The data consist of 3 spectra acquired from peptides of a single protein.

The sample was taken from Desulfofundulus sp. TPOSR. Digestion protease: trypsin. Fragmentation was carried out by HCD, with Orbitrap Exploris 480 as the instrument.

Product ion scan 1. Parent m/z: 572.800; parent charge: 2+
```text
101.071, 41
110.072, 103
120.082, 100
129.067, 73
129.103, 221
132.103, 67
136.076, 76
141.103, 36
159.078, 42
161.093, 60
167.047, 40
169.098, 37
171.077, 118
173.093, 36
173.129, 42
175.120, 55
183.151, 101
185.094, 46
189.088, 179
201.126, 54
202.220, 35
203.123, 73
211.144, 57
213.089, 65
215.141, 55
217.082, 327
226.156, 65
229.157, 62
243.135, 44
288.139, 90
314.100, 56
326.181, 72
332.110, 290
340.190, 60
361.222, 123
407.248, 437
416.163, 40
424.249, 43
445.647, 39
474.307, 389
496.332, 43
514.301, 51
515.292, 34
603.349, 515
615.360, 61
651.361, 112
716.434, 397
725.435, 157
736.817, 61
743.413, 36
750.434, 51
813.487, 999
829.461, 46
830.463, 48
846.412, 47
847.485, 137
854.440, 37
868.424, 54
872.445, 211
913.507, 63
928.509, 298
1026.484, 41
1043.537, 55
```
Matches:
1. TDDPLEIRVS (prob. 99%)
Interpreted peaks:
183.151,int. PL-CO
185.094,int. DP-CO
189.088,a2
211.144,int. PL
213.089,int. DP
215.141,int. LE-CO
217.082,b2
243.135,int. LE
314.100,b3-H2O
332.110,b3
340.190,int. PLE
361.222,y3
407.248,y7++
474.307,y4
603.349,y5
716.434,y6
813.487,y7
928.509,y8
1043.537,y9

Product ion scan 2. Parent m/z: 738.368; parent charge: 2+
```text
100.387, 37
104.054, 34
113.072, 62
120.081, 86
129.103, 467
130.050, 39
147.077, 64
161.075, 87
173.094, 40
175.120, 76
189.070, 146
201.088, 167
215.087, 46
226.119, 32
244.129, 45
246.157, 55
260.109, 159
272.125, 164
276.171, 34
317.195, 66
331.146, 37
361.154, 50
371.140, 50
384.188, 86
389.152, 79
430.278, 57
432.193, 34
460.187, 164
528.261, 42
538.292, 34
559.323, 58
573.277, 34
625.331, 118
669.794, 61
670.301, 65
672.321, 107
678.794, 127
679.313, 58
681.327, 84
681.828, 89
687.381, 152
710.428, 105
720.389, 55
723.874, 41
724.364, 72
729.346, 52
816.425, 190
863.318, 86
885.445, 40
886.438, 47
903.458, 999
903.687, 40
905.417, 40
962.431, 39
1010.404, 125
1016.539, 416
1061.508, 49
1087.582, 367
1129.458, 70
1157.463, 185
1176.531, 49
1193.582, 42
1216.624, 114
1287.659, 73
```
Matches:
1. GMAEAISEQELAAR (prob. 99%)
Interpreted peaks:
104.054,imm(M)
161.075,a2
173.094,int. AE-CO
175.120,y1
189.070,b2
201.088,int. AE
246.157,y2
260.109,b3
272.125,int. AEA
317.195,y3
361.154,a4
371.140,b4-H2O
389.152,b4
430.278,y4
432.193,a5
460.187,b5
559.323,y5
573.277,b6
687.381,y6
816.425,y7
885.445,y8-H2O
886.438,y8-NH3
903.458,y8
1016.539,y9
1087.582,y10
1216.624,y11
1287.659,y12

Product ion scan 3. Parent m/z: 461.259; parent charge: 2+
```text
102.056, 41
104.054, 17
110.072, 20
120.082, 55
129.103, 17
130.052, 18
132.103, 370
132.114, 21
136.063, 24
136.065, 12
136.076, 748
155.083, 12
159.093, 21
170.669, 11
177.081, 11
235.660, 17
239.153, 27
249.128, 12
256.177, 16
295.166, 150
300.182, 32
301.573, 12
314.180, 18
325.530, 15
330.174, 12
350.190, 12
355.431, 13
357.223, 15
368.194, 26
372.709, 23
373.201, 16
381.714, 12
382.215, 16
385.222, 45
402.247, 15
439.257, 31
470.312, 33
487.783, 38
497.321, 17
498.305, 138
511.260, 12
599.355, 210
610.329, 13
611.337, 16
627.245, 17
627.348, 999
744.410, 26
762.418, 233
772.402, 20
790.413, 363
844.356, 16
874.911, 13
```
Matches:
1. VRELEYL (prob. 95%)
Interpreted peaks:
102.056,imm(E)
132.103,y1
136.076,imm(Y)
239.153,b2-NH3
256.177,b2
295.166,y2
314.180,b5++
357.223,a3
368.194,b3-NH3
385.222,b3
470.312,a4
498.305,b4
599.355,a5
627.348,b5
762.418,a6
772.402,b6-H2O
790.413,b6

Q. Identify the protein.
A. Fatty-acyl-CoA synthase (SAMN02745219_01463, A0A1M6FGX7, Desulfofundulus thermosubterraneus).

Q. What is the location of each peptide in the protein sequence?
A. VRELEYL (95-101), GMAEAISEQELAAR (170-183), TDDPLEIRVS (352-361).

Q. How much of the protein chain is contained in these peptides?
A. In residues: 31 of 554, or 6%.